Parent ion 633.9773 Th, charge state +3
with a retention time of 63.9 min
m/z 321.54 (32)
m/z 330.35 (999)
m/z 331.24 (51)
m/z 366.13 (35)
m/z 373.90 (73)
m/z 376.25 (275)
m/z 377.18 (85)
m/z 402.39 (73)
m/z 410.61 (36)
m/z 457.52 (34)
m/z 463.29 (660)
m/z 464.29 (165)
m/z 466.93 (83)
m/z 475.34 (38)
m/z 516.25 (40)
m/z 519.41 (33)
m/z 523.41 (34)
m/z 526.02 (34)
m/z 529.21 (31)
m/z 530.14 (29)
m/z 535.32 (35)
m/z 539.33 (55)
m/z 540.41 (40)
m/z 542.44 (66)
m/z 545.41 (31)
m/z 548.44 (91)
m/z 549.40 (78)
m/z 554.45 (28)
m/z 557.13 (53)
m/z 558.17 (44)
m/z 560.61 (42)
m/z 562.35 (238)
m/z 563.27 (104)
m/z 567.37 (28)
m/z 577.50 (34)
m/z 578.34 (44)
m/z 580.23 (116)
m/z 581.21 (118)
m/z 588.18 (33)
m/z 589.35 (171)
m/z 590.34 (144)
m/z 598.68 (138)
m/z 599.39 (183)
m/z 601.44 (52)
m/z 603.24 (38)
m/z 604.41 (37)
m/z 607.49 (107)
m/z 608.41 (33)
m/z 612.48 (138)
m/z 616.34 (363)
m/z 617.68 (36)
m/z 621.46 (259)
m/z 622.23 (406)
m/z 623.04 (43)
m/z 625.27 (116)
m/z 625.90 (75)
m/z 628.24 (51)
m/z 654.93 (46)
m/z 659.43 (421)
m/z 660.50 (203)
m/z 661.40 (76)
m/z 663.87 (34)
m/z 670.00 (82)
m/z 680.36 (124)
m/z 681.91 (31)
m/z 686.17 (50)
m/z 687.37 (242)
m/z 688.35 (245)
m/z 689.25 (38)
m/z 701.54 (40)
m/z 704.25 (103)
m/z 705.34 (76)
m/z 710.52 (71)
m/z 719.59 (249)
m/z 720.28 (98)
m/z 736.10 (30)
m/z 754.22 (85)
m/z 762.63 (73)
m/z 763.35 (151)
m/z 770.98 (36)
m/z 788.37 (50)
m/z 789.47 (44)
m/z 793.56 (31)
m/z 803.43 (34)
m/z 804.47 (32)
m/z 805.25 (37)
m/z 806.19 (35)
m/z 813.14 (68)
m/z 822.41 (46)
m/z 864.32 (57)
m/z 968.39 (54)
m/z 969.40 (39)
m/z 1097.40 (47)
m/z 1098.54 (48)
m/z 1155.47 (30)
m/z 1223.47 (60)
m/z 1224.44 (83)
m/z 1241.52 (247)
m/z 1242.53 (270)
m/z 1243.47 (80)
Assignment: EQGPYETYEGSPVSK[TMT6plex] (prob. 0.99)
PTMs: a TMT 6/10/11-plex tag on K15 | Elemental formula: C81[13C]4H127N18[15N]O30 | Monoisotopic mass: 1898.9101 Da | Precursor error: -0.0 ppm | Intensity explained: 47% | Cleavages seen: 8 of 14 | Protein match: Ribonucleoside-diphosphate reductase large subunit (RRM1, P23921) | Residues the ladder does not order: E1-E6, G10-S11
Annotated peaks: 330.35 y4 2+; 376.25 y1; 377.18 y1 isotope; 463.29 y2; 464.29 y2 isotope; 466.93 y7 2+; 548.44 y8 2+; 562.35 y3; 563.27 y3 isotope; 598.68 y9 2+; 612.48 b11-H2O 2+; 621.46 b11 2+; 659.43 y4; 660.50 y4 isotope; 670.00 b12 2+; 704.25 b6; 719.59 b13 2+; 803.43 y6; 805.25 b7; 968.39 b8; 969.40 b8 isotope; 1097.40 b9; 1223.47 b11-H2O; 1224.44 b11-NH3; 1241.52 b11

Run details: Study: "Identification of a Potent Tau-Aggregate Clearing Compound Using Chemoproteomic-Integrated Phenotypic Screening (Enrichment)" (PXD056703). The sample comes from Homo sapiens. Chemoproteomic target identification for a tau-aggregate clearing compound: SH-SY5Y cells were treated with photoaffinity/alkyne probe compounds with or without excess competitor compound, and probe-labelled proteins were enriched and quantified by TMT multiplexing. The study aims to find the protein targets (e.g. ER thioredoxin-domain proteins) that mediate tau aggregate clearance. The digest was prepared with trypsin. These are CID spectra acquired on Orbitrap Fusion Lumos. The fragment scans are low resolution (about ±0.5 m/z).